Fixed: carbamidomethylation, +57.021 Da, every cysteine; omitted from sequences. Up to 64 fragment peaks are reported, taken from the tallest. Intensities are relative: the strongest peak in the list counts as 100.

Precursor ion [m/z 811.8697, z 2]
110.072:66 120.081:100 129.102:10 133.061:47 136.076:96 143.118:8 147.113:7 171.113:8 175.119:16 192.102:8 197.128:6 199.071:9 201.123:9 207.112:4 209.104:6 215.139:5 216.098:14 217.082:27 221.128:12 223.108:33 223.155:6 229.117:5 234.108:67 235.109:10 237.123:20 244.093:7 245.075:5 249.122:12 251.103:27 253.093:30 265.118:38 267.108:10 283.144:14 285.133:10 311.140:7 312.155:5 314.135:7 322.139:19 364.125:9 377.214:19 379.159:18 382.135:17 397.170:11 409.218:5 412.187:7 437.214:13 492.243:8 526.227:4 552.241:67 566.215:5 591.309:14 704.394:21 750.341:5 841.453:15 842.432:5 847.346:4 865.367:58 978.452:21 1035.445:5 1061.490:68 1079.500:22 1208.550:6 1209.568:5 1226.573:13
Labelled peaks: 133.061: y1 +N, 234.108: y2 +T, 397.170: y3 +Y, 171.113: b2 +AV, 437.214: b4 +EH, 552.241: b5 +D, 750.341: b7 +PT, 865.367: b8 +D, 978.452: b9 +I, 1079.500: b10 +T, 1226.573: b11 +F, 216.098: y2-H2O, 217.082: y2-NH3, 379.159: y3-H2O, 526.227: y4-H2O, 1061.490: b10-H2O, 1208.550: b11-H2O, 143.118: a2, 409.218: a4, 197.128: int IT-H2O, 201.123: int VE-CO, 215.139: int IT, 221.128: int TF-CO, 229.117: int VE, 237.123: int YT-CO, 249.122: int TF, 253.093: int HD, 265.118: int YT, 267.108: int EH, 283.144: int FY-CO, 311.140: int FY, 314.135: int DPT, 364.125: int EHD-H2O, 382.135: int EHD, 412.187: int TFY, 110.072: immonium H, 120.081: immonium F, 136.076: immonium Y
Assignment: AVEHDPTDITFYTN
Confidence: near certain, 99%
Share of listed intensity explained: 77%; Bond coverage: 10 of 13; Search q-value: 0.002; Neutral mass: 1621.725 Da; Order taken from the database: A1-V2, E3-H4, P6-T7

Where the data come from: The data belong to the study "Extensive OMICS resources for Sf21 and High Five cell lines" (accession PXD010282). Organisms in this study: Spodoptera frugiperda and Trichoplusia ni. Experimental condition: strain: Sf21; material: cells; extract: tryptic peptides, high pH reversed-phase prefractionated; method: MaxQuant Andromeda peak list, HCD FTMS. Digestion protease: trypsin. Peaks come from MaxQuant's processed lists, in which most multiply charged fragments are given as 1+.